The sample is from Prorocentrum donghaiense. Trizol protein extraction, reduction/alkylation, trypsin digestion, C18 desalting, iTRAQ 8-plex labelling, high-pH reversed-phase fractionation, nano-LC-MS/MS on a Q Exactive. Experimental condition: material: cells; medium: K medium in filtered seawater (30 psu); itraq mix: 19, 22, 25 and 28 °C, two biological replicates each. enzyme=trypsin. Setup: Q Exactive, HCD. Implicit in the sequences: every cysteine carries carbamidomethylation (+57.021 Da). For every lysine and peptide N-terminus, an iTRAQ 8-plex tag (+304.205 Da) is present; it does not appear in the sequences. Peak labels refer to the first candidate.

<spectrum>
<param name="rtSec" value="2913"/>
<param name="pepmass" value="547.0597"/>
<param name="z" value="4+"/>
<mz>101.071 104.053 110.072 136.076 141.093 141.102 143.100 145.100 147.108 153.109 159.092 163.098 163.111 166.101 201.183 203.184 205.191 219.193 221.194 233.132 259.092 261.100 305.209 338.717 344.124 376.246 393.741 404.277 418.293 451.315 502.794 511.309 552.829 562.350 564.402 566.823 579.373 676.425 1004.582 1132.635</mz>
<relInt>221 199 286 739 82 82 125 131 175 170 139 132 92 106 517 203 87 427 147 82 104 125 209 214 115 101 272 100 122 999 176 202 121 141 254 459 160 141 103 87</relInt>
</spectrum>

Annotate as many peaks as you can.
imm(Q) 101.071; imm(Y) 136.076; intact tag 305.209; y3++ 338.717; b4++ 393.741; y1+ 451.315; b6++ 502.794; y2-NH3+ 562.350; b7++ 566.823; y2+ 579.373; y3+ 676.425; b6+ 1004.582; b7+ 1132.635

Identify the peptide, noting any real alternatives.
RLPDFAQYVDPQK
Estimated confidence: 99%
Other possibilities: none found

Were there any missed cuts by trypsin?
1, located after R1.

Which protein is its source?
Phosphoribulokinase, chloroplastic (PCOR1329_LOCUS14965, A0ABN9QVW8, Prorocentrum cordatum), residues 1068 to 1080; it is shared, with other genes numbering 1.

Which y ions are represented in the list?
y1, y2 and y3.

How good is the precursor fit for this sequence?
Referenced to the computed m/z of 547.0611, the error is -2.5 ppm.